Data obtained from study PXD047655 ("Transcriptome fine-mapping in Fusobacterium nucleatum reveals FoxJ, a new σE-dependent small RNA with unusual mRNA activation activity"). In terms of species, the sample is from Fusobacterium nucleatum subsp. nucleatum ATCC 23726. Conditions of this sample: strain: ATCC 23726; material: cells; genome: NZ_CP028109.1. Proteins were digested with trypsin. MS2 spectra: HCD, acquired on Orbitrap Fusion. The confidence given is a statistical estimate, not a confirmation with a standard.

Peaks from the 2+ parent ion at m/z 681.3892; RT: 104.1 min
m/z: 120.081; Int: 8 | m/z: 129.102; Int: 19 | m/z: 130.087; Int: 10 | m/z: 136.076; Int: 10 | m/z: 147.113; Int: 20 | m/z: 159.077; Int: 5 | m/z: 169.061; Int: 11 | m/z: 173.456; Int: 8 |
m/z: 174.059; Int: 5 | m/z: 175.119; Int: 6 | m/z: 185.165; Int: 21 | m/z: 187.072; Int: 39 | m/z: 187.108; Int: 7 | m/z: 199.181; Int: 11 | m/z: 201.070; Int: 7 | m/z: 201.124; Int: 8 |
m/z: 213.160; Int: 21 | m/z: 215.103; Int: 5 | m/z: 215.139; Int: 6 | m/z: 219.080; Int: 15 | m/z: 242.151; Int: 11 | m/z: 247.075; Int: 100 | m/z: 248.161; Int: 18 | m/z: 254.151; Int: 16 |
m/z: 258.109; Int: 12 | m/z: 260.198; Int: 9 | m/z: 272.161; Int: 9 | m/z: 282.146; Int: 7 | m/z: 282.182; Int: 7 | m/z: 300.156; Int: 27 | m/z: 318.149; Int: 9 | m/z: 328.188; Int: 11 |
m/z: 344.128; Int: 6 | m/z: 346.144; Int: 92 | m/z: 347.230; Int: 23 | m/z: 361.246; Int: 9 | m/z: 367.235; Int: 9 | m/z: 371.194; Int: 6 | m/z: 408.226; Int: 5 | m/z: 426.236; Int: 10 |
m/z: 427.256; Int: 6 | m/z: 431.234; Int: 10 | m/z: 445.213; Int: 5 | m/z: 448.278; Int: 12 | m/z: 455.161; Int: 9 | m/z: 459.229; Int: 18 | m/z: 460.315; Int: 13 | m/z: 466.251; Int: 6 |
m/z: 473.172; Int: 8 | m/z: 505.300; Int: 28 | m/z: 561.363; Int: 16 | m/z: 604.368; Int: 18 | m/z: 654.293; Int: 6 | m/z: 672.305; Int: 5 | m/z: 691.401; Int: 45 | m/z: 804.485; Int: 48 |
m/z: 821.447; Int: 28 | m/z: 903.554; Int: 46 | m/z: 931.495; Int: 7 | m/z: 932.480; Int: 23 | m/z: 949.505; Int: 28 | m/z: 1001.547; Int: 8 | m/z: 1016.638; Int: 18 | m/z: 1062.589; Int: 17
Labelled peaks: 147.113 -> y1+ +K, 248.161 -> y2+ +T, 361.246 -> y3+ +L, 448.278 -> y4+ +S, 505.300 -> y5+ +G, 604.368 -> y6+ +V, 691.401 -> y7+ +S, 804.485 -> y8+ +I, 903.554 -> y9+ +V, 1016.638 -> y10+ +I, 247.075 -> b2+ +MD, 346.144 -> b3+ +V, 459.229 -> b4+ +I, 129.102 -> y1-H2O+, 130.087 -> y1-NH3+, 219.080 -> a2+, 318.149 -> a3+, 431.234 -> a4+, 185.165 -> internal-VI-CO, 187.108 -> internal-SV, 201.124 -> internal-IS, 213.160 -> internal-VI, 215.103 -> internal-DV, 215.139 -> internal-LT, 328.188 -> internal-DVI, 427.256 -> internal-DVIV
Assignment: MDVIVISVGSLTK
Assignment confidence: 99%
PTMs: none
Monoisotopic mass: 1360.7636 Da
Explained intensity: 58%
Protein match: L-lactate dehydrogenase (ldh, Q8RED8)
Position in protein: 73-85
Species: Fusobacterium nucleatum
Measured neutral mass: 1360.764 Da
Another precursor seems to contribute: EGIIQEMTLSIK (2+), giving 187.072 -> b2+, 260.198 -> y2+, 300.156 -> b3+, 347.230 -> y3+, 460.315 -> y4+, 561.363 -> y5+, 821.447 -> y7+, 949.505 -> y8+, 1062.589 -> y9+